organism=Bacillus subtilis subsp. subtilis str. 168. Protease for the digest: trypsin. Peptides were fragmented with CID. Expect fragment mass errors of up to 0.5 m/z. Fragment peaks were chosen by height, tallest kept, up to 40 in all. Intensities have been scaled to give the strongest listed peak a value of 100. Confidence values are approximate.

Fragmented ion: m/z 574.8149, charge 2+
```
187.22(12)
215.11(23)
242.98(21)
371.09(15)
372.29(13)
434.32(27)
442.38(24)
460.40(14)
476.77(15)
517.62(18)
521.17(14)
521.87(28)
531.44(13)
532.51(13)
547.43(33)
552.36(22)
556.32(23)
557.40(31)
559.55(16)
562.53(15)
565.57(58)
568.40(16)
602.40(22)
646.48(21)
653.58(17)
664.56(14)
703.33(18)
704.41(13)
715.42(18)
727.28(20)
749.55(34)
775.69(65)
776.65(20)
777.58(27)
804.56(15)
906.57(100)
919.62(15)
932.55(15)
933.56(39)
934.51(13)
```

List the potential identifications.
LEEMVLSISK, probability 99%

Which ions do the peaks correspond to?
215.11 a2, 372.29 b3, 434.32 y4, 547.43 y5, 565.57 parent-H2O(2+), 602.40 b5, 646.48 y6, 715.42 b6, 777.58 y7, 906.57 y8

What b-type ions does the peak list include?
b3, b5 and b6.

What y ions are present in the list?
y4, y5, y6, y7 and y8.